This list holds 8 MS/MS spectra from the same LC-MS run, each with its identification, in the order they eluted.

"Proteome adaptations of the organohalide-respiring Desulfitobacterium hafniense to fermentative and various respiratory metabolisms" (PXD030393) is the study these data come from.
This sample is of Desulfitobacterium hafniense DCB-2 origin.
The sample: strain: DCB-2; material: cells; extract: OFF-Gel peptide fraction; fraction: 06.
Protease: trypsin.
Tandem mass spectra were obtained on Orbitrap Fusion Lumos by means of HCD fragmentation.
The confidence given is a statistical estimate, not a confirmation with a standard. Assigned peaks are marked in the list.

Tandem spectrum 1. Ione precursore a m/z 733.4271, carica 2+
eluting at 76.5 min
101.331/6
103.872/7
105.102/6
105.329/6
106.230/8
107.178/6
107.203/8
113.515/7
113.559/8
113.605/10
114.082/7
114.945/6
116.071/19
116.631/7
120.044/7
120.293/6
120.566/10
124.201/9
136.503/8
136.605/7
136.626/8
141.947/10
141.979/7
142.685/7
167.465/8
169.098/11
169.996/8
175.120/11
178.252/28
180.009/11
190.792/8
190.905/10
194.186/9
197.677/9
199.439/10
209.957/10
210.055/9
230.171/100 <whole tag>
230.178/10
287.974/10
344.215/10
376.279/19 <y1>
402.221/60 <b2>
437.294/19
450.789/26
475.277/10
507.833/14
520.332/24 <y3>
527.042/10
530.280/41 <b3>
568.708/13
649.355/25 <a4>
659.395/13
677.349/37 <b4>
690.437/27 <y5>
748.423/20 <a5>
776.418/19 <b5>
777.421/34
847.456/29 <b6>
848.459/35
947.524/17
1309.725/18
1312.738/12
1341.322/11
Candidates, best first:
#1 [+229.1629]-GDQFVAVGSK[+229.1629]	99%

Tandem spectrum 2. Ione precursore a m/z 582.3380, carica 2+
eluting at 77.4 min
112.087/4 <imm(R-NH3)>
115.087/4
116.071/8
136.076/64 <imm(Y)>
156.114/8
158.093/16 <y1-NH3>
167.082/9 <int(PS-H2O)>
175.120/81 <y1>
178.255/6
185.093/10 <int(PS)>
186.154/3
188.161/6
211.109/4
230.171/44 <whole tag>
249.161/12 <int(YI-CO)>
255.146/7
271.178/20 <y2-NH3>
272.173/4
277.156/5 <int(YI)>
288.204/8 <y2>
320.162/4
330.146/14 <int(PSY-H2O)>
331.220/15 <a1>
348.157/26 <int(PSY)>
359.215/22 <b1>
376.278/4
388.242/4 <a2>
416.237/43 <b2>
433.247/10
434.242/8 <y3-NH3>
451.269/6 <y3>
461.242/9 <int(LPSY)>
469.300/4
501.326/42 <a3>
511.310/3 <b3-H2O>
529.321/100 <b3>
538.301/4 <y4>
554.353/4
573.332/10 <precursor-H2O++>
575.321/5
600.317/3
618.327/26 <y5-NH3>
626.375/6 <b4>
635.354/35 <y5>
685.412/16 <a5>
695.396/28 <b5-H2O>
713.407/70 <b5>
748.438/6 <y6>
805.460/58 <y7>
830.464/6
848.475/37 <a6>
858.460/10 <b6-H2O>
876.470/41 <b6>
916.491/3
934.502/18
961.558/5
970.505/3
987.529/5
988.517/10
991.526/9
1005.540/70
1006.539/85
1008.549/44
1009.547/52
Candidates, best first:
#1 [+229.1629]-EGLPSYIR	99%

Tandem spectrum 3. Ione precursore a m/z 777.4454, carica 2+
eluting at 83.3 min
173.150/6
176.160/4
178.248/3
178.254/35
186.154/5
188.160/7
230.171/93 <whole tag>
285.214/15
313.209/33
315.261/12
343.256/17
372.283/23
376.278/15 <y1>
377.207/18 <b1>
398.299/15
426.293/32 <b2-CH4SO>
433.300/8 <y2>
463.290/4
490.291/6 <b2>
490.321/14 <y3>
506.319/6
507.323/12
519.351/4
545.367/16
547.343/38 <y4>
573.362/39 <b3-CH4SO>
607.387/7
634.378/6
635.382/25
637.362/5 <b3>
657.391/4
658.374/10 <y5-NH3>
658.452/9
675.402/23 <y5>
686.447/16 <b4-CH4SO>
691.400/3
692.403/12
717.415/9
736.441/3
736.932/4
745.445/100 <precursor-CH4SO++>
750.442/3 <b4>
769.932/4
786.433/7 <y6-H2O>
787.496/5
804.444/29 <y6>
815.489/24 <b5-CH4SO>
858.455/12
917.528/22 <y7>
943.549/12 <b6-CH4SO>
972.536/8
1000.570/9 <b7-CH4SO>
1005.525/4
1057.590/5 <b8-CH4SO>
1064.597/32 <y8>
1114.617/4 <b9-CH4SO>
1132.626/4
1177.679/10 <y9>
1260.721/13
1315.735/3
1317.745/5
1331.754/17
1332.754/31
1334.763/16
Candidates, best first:
#1 [+229.1629]-M[+15.9949]IFLEQGGGK[+229.1629]	99%

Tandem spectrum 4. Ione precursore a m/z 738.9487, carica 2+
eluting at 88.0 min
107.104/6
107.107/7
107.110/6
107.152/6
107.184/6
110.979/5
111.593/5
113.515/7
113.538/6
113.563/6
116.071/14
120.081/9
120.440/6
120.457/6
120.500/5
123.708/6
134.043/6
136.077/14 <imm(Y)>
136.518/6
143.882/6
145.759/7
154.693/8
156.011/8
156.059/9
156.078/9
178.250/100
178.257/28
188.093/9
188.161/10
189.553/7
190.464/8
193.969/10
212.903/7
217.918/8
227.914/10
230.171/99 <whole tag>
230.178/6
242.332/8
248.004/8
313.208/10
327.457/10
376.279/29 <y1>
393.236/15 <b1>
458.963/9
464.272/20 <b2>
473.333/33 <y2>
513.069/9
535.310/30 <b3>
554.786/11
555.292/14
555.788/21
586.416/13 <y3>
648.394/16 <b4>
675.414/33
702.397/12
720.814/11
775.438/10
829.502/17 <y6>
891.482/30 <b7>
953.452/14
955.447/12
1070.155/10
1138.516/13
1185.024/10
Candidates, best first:
#1 [+229.1629]-YAAIGADLPK[+229.1629]	99%

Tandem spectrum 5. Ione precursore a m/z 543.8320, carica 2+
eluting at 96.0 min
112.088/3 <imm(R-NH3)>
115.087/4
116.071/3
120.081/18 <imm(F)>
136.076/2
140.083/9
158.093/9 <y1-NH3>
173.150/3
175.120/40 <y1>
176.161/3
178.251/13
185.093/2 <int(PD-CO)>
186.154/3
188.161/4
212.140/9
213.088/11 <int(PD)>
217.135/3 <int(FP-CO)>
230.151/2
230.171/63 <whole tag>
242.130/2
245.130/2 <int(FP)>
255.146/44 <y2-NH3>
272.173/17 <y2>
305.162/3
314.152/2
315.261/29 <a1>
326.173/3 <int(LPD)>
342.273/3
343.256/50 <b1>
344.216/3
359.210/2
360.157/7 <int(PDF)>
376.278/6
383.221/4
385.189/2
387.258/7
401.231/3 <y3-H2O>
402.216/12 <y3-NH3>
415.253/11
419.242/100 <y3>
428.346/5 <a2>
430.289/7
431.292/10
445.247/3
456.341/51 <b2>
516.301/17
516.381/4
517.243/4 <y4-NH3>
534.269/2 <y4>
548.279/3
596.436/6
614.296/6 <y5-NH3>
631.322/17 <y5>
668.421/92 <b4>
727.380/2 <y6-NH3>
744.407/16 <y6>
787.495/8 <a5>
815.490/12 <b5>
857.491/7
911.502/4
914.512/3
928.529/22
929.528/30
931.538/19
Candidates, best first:
#1 [+229.1629]-ILPDFPR	99%

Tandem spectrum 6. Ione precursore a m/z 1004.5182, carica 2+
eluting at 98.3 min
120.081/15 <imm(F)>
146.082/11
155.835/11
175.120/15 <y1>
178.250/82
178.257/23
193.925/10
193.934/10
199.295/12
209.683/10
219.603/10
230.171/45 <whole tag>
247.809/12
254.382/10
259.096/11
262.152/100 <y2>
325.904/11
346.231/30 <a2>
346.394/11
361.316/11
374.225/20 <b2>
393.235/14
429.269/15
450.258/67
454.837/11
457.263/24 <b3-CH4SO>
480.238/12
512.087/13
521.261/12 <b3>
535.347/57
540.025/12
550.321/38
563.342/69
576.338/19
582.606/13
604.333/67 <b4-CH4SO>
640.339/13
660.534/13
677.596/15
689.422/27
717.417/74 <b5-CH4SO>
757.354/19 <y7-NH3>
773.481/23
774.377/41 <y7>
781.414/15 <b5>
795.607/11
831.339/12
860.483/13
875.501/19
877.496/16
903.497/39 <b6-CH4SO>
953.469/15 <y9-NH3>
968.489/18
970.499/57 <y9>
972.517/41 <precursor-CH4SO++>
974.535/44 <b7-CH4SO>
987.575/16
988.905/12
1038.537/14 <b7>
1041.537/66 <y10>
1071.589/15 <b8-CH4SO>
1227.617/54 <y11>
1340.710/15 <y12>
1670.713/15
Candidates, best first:
#1 [+229.1629]-GSM[+15.9949]FIWAPVPTAQDSR	99%

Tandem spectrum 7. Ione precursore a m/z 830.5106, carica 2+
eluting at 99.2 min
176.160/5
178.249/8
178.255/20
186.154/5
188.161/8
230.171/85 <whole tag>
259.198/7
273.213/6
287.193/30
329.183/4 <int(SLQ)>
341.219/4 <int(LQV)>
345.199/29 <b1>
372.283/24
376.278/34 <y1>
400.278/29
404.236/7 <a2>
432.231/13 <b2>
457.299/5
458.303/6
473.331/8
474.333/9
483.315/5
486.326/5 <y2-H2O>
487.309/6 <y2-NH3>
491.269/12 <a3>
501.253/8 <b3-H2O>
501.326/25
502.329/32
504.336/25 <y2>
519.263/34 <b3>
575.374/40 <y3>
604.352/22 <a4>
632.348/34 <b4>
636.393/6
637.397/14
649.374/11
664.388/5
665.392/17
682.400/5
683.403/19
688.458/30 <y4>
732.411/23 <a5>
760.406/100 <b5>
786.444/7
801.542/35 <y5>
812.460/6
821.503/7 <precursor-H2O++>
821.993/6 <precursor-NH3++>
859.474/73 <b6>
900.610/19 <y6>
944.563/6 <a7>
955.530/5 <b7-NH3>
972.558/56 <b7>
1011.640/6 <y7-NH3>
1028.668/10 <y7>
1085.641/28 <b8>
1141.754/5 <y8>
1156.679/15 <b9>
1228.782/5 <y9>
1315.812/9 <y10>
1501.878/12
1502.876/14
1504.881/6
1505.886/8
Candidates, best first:
#1 [+229.1629]-DSSLQVLLAQK[+229.1629]	99%

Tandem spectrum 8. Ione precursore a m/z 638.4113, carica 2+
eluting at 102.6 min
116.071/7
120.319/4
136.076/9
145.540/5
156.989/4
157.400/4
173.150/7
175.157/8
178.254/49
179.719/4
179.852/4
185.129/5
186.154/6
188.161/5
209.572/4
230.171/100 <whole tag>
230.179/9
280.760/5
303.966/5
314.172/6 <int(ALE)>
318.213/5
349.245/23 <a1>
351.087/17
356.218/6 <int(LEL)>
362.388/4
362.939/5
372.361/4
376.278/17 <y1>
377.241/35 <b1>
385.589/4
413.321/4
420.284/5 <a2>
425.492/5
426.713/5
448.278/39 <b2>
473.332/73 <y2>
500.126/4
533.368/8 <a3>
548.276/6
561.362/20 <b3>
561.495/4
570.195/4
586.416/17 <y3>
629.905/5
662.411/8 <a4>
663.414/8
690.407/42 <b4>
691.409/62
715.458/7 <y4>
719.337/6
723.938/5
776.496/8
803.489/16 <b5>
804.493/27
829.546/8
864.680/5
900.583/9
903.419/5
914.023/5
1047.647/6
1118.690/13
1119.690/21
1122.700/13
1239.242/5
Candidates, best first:
#1 [+229.1629]-FALELPK[+229.1629]	99%